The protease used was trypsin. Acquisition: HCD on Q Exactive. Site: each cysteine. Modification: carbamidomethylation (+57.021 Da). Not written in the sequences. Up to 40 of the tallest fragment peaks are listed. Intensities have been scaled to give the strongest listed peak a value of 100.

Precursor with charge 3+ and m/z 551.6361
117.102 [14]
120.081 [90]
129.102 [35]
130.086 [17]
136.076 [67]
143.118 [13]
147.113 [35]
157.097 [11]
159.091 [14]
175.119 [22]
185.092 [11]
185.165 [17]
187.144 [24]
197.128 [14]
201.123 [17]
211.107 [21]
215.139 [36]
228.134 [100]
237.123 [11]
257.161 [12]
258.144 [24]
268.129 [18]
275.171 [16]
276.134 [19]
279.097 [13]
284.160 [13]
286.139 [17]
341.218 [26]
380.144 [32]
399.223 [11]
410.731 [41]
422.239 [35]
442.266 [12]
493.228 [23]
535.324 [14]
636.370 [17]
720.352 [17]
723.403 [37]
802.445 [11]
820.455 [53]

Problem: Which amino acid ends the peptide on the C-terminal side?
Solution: Lysine (K)

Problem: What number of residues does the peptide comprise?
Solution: 14 residues long.

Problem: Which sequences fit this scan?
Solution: VQITYDLPSTLFQK - very high

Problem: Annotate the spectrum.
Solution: b2 = 228.134 | imm. F = 120.081 | imm. Y = 136.076 | y7 = 820.455 | y7++ = 410.731 | y6 = 723.403 | int IT = 215.139 | y1 = 147.113 | y1-H2O = 129.102 | y3 = 422.239 | int TYD = 380.144 | b3 = 341.218 | y2-NH3 = 258.144 | int IT-CO = 187.144 | int ITYD = 493.228 | b2-NH3 = 211.107 | int FQ = 276.134 | int PST-H2O = 268.129 | y1-NH3 = 130.086 | int PST = 286.139 | y5 = 636.370 | b6 = 720.352 | y2 = 275.171 | y4 = 535.324 | int IT-H2O = 197.128 | int YD = 279.097 | b4 = 442.266 | y2-H2O = 257.161 | y7-H2O = 802.445 | int LPST = 399.223 | int PS = 185.092 | int PS-CO = 157.097

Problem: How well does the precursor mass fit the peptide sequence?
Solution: We calculate m/z 551.6347, so the error is +2.6 ppm.

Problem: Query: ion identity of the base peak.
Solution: At m/z 228.134: b2, corresponding to the first 2 residues (VQ), charge 1+.